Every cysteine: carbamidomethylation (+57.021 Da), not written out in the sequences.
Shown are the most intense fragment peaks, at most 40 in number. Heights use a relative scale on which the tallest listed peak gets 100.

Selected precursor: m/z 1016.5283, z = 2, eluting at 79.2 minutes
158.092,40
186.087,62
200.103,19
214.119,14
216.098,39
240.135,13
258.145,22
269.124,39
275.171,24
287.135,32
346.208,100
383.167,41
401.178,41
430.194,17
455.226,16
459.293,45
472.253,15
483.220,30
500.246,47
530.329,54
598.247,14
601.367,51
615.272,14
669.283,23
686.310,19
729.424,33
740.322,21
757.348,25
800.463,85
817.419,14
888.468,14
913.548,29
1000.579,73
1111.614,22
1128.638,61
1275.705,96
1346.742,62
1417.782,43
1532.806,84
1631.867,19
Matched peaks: 275.171 y2; 346.208 y3; 459.293 y4; 530.329 y5; 601.367 y6; 729.424 y7; 800.463 y8; 913.548 y9; 1000.579 y10; 1128.638 y11; 1275.705 y12; 1346.742 y13; 1417.782 y14; 1532.806 y15; 1631.867 y16; 186.087 b2; 287.135 b3; 401.178 b4; 500.246 b5; 615.272 b6; 686.310 b7; 757.348 b8; 258.145 y2-NH3; 1111.614 y11-NH3; 269.124 b3-H2O; 383.167 b4-H2O; 483.220 b5-NH3; 598.247 b6-NH3; 669.283 b7-NH3; 740.322 b8-NH3; 158.092 a2; 472.253 a5; 200.103 internal AQ; 214.119 internal NV; 216.098 internal TN; 430.194 internal TNVD
Candidate: NATNVDAAFQSIAQAAIAQK, probability 99%
PTMs: none
Calculated monoisotopic mass: 2031.0385 Da
Cleavages seen: 17 of 19
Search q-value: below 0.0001
Protein: Small GTPase Rab7A (EHI_192810, A0A8U0WPK6)
Position in protein: 159-178
Organism: Entamoeba histolytica
Residues the ladder does not order: N1-A2, Q19-K20

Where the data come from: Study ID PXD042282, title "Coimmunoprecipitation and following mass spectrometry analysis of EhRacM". The material is from Entamoeba histolytica HM-1:IMSS. Conditions of this sample: strain: HM-1:IMSS; material: trophozoites; genotype: HA-EhRacM overexpression; treatment: DSP crosslinking; medium: BIS medium; extract: anti-HA co-immunoprecipitation eluate. The proteins had been digested by trypsin. The experiment used Orbitrap Fusion Lumos as its mass spectrometer.